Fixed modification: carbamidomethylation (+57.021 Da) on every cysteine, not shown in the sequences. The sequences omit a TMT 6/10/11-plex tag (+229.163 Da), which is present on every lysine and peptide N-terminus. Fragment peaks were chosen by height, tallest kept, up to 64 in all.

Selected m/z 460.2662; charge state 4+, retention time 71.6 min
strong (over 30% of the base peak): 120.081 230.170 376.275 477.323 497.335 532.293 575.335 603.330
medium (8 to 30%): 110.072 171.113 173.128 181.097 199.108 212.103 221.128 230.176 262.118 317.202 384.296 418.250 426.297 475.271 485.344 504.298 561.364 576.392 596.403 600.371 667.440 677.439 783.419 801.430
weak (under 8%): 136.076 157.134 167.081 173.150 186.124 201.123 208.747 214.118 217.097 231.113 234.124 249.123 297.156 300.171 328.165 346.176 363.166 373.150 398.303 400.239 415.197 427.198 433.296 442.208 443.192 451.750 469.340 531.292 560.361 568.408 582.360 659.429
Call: STGGAPTFNVTVTK - high
Calculated mass: 1837.0351 Da
Share of listed intensity explained: 73%
Bonds covered: 10 of 13
Protein: Profilin-1 (PFN1, P07737)
Protein's organism: Homo sapiens
Order taken from the database: P6-T7, F8-V10
Assignments: 376.275 (y(1)), 477.323 (y(2)), 576.392 (y(3)), 677.439 (y(4)), 317.202 (b(1)), 418.250 (b(2)), 475.271 (b(3)), 532.293 (b(4)), 603.330 (b(5)), 801.430 (b(7)), 659.429 (y(4)-H2O), 400.239 (b(2)-H2O), 783.419 (b(7)-H2O), 504.298 (a(4)), 575.335 (a(5)), 171.113 (internal PT-CO), 173.128 (internal VT-CO), 181.097 (internal PT-H2O), 186.124 (internal NV-CO), 199.108 (internal PT), 201.123 (internal VT), 214.118 (internal NV), 221.128 (internal TF-CO), 231.113 (internal TF-H2O), 234.124 (internal FN-CO), 249.123 (internal TF), 262.118 (internal FN), 328.165 (internal PTF-H2O), 346.176 (internal PTF), 363.166 (internal TFN), 120.081 (Imm-F), 230.170 (intact tag)

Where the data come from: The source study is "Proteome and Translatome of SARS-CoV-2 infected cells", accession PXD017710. The sample comes from Homo sapiens. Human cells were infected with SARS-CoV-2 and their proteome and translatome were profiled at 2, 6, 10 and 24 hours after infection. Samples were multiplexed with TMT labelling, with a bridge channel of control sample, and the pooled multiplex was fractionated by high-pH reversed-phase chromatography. Conditions of this sample: run type: fraction series; material: cells; fraction: 6. The sample was digested using trypsin. Acquisition details: instrument Q Exactive HF, fragmentation HCD.